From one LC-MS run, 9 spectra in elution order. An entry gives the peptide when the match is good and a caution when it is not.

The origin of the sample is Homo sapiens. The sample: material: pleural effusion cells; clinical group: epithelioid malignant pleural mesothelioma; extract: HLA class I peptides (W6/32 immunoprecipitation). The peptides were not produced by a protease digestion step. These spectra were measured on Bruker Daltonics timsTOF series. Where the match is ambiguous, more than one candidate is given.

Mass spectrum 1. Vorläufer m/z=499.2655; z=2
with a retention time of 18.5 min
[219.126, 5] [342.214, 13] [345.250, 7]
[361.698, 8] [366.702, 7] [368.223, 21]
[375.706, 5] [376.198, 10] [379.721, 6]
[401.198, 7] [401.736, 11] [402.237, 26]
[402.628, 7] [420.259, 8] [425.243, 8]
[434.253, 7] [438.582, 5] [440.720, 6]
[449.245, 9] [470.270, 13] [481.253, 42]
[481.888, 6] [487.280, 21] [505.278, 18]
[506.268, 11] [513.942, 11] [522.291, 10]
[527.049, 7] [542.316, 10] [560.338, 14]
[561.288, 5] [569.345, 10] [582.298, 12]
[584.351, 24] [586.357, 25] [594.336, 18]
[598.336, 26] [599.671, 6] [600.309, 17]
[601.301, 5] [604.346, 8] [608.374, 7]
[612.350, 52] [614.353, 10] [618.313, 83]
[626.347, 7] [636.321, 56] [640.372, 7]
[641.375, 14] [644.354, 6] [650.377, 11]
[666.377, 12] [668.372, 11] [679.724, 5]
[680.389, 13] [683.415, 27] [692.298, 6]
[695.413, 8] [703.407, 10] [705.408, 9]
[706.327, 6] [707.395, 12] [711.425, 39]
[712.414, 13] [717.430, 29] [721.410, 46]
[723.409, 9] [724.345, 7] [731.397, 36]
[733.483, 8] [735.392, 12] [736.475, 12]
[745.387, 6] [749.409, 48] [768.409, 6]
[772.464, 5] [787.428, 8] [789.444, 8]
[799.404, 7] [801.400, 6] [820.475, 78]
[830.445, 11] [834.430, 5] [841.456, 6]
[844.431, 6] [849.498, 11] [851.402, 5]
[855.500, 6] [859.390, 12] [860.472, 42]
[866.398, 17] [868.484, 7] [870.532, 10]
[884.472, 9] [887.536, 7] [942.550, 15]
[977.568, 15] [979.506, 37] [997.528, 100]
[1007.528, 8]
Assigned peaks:
860.472 y8
505.278 b5
636.321 b6 +M
749.409 b7 +I
487.280 b5-H2O
618.313 b6-H2O
731.397 b7-H2O
366.702 b7-NH3²⁺
830.445 b8-H2O
721.410 a7
997.528 p
368.223 int PAAK
612.350 int PAAKMI
Candidate sequences:
1. HPAAKMIVM, probability 80%
2. anything else, probability 20%
Neutral mass: 996.516 Da

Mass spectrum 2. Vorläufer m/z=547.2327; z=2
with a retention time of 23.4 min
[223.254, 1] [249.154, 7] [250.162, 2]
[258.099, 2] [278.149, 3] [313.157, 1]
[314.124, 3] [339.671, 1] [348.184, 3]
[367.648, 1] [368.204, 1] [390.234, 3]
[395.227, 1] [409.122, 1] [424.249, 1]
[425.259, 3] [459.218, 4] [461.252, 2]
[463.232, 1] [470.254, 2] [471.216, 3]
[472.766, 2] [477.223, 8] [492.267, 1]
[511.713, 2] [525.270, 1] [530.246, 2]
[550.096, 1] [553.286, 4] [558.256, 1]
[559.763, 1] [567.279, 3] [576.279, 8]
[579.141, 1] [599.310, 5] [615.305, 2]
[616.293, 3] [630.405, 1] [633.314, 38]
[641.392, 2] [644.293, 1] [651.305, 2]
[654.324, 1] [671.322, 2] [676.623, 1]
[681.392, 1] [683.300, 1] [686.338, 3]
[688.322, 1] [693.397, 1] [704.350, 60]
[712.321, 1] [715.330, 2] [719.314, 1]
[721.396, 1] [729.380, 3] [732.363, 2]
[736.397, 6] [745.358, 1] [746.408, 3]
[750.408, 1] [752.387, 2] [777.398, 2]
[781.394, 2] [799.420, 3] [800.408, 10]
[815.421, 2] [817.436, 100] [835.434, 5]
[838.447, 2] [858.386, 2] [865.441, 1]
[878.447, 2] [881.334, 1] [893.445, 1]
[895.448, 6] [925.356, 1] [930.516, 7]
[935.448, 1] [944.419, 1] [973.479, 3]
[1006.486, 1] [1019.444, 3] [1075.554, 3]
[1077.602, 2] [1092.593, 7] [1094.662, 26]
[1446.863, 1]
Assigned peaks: -
Candidate sequences: no peptide assigned
Neutral mass: 1092.451 Da

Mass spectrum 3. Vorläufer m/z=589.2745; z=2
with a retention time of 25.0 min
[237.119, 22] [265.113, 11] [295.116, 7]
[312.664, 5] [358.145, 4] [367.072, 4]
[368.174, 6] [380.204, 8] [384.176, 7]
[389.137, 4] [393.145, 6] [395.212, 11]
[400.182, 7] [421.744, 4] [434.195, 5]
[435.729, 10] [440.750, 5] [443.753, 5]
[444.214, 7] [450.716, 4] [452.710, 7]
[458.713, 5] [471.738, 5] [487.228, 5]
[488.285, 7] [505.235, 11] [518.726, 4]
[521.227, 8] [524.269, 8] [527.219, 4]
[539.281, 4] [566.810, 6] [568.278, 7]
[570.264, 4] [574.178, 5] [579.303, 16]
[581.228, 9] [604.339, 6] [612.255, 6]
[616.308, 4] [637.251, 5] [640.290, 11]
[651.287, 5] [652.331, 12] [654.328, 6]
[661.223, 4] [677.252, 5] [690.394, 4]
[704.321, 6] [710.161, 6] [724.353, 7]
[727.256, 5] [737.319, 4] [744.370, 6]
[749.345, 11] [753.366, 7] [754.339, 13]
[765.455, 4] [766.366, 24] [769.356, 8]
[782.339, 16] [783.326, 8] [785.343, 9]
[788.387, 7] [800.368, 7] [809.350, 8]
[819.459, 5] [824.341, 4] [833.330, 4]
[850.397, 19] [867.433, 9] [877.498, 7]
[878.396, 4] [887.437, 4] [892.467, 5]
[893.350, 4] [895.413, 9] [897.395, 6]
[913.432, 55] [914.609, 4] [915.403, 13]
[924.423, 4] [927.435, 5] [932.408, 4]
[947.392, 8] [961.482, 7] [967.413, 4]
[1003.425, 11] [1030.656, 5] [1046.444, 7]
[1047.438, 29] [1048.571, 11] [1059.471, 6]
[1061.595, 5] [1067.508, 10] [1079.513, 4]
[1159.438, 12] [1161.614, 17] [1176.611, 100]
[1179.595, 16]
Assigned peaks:
766.366 y6
913.432 y7 +F
265.113 b2 +TY
527.219 b4 +FD
769.356 b6 +KN
932.408 b7 +Y
1046.444 b8 +N
505.235 y4-H2O
749.345 y6-NH3
895.413 y7-H2O
1059.471 y8-NH3
915.403 b7-NH3
237.119 a2
Candidate sequences:
1. TYFDKNYNL, probability 90%
Modifications: none; Theoretical neutral mass: 1176.5451 Da; Protein match: Dedicator of cytokinesis protein 7 (DOCK7, Q96N67); Neutral mass: 1176.534 Da

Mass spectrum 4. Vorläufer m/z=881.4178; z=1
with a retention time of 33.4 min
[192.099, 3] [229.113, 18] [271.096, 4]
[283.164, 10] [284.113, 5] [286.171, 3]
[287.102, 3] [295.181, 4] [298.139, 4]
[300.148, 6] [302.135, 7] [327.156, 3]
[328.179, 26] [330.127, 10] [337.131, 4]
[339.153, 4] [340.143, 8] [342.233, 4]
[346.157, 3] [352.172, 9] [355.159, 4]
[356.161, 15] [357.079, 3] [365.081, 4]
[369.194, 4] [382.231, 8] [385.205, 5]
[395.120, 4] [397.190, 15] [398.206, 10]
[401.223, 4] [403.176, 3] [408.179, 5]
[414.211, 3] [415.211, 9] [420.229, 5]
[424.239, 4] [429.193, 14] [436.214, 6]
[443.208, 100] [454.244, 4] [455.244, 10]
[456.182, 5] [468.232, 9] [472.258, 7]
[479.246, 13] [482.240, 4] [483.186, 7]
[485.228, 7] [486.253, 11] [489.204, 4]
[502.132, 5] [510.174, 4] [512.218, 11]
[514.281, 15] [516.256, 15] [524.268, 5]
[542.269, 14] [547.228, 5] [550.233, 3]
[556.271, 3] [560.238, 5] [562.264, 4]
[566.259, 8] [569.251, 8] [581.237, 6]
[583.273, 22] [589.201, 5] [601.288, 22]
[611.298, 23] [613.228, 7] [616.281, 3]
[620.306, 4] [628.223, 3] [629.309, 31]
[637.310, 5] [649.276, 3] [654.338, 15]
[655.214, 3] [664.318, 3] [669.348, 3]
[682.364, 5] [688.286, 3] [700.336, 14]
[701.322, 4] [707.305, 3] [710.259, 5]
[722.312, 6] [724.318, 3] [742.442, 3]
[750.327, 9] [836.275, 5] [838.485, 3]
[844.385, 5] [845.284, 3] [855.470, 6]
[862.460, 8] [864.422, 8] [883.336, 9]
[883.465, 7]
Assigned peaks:
340.143 y3 +SAY
229.113 b2 +DL
328.179 b3 +V
443.208 b4 +D
542.269 b5 +V
700.336 b7 +SA
611.298 b6-H2O
415.211 a4
514.281 a5
Candidate sequences:
1. DLVDVSAY, probability 95%
Modifications: none; Theoretical neutral mass: 880.4178 Da; Protein match: Neurabin-2 (PPP1R9B, Q96SB3); Neutral mass: 880.411 Da

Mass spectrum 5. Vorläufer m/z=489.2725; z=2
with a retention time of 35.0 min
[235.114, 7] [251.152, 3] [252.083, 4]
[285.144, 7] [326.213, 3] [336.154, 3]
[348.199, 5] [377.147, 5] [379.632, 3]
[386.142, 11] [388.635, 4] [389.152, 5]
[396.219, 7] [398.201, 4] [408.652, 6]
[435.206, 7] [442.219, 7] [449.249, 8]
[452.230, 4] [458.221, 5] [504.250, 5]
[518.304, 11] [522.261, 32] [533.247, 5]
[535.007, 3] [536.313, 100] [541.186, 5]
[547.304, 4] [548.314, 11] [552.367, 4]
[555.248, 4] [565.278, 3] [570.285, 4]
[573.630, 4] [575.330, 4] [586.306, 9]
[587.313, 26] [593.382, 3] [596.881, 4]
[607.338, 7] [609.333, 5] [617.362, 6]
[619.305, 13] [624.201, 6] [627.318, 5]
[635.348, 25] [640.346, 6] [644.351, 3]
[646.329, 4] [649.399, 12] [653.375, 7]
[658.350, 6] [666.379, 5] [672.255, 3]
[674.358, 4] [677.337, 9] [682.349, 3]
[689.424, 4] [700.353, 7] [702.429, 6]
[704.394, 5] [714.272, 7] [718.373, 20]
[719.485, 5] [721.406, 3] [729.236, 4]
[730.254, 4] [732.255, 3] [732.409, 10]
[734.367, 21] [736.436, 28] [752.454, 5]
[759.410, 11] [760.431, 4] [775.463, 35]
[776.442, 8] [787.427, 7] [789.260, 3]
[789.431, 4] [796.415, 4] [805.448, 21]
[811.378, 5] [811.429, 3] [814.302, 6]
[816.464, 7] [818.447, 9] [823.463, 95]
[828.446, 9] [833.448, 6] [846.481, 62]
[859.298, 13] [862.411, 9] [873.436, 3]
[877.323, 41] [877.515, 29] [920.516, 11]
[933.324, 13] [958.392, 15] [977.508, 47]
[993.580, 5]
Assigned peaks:
536.313 y5
649.399 y6 +L
736.436 y7 +S
823.463 y8 +S
920.516 y9 +P
442.219 b5
789.431 b8 +PHL
805.448 y8-H2O
658.350 b7-H2O
828.446 b9-H2O
348.199 int LPH
Candidate sequences:
1. GPSSLPHLGL, probability 90%
Modifications: none; Theoretical neutral mass: 976.5342 Da; Protein match: Complement C1q subcomponent subunit C (C1QC, P02747); Neutral mass: 976.530 Da

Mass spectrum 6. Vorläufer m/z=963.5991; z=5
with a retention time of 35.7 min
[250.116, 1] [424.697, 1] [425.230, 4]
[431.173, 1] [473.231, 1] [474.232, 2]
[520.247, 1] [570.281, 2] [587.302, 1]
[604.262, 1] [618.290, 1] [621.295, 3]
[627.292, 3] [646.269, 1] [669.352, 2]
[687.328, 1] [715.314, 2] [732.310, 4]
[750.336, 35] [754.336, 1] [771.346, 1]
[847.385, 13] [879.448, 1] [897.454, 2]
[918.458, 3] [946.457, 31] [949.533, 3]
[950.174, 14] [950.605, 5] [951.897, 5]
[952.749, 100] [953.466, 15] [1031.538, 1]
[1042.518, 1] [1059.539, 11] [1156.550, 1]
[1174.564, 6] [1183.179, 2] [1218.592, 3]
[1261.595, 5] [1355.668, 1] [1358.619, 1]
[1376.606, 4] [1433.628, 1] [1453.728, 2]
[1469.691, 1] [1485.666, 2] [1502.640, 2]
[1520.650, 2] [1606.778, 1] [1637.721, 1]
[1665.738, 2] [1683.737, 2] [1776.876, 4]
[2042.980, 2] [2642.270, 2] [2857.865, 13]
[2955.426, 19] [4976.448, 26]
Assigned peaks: -
Candidate sequences: no reliable match
Neutral mass: 4812.959 Da

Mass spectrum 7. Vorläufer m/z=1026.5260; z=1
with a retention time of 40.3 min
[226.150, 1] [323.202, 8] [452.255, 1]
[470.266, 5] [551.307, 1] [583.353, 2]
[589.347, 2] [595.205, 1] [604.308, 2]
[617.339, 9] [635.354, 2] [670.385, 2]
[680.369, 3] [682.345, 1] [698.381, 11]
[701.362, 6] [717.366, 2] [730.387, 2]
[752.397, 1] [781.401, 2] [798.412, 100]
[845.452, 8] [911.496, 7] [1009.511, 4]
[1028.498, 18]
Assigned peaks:
604.308 y4
701.362 y5 +P
798.412 y6 +P
911.496 y7 +I
698.381 b6
845.452 b7 +F
680.369 b6-H2O
670.385 a6
226.150 int PK
323.202 int PPK
470.266 int PPKF
617.339 int PPKFF
Candidate sequences:
1. DIPPKFFY, probability 99%
Modifications: none; Theoretical neutral mass: 1025.5222 Da; Protein match: NADPH oxidase 2 (CYBB, P04839); Neutral mass: 1025.519 Da

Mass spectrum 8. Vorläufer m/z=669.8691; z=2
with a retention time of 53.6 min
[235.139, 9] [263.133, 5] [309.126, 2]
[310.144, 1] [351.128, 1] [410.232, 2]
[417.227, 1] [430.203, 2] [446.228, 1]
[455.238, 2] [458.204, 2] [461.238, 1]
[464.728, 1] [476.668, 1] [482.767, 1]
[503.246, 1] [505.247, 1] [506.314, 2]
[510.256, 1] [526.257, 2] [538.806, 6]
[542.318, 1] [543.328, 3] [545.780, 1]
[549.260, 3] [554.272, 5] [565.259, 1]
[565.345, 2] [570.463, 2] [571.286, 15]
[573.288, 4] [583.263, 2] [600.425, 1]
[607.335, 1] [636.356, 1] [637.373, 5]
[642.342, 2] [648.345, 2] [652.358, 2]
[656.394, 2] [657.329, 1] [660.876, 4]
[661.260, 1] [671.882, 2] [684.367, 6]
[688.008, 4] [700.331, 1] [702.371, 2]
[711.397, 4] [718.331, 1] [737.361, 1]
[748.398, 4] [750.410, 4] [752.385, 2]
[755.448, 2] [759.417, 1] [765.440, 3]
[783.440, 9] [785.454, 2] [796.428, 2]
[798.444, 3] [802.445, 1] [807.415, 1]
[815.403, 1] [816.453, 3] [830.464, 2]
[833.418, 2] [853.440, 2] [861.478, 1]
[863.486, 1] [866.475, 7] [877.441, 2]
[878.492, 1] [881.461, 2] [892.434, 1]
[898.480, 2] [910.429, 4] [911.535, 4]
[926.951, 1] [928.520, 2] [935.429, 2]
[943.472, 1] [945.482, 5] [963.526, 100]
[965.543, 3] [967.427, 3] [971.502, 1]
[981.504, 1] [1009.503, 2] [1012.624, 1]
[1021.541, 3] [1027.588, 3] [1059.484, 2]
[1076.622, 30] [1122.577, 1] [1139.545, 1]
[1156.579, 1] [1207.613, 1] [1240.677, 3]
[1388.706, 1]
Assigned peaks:
506.314 y4
637.373 y5 +M
765.440 y6 +Q
866.475 y7 +T
963.526 y8 +P
1076.622 y9 +L
538.806 y9²⁺
263.133 b2 +VY
702.371 b6
833.418 b7 +M
748.398 y6-NH3
945.482 y8-H2O
684.367 b6-H2O
815.403 b7-H2O
928.520 b8-H2O
1027.588 b9-H2O
235.139 a2
660.876 p-H2O²⁺
458.204 int PTQM
571.286 int PTQML
Candidate sequences:
1. VYLPTQMLVKF, probability 95%
Modifications: none; Theoretical neutral mass: 1337.7417 Da; Protein match: Tyrosine-protein kinase receptor UFO (AXL, P30530); Neutral mass: 1337.724 Da

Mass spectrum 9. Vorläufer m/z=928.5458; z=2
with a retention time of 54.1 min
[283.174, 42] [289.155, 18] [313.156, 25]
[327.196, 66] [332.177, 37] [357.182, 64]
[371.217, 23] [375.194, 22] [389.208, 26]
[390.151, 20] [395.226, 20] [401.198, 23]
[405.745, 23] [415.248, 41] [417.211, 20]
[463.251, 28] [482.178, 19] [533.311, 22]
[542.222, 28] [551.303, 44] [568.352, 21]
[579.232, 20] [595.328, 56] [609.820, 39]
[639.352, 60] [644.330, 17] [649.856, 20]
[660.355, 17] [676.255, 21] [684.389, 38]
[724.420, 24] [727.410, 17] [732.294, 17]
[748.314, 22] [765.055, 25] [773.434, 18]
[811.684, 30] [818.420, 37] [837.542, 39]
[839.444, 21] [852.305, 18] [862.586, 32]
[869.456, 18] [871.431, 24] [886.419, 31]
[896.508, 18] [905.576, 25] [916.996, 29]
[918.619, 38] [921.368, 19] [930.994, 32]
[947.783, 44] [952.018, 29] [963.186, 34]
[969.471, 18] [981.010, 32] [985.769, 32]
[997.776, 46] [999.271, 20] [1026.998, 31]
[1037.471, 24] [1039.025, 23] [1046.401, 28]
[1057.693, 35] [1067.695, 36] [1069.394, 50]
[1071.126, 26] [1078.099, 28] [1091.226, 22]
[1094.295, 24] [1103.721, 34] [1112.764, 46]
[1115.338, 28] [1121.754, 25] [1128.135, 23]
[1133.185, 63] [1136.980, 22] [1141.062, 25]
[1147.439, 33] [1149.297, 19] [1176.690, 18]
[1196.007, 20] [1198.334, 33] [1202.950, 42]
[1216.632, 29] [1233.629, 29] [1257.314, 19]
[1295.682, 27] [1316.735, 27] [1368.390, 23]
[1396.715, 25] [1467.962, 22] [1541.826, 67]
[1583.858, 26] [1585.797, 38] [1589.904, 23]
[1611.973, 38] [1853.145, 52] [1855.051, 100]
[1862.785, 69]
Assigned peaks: -
Candidate sequences: no reliable match
Neutral mass: 1855.077 Da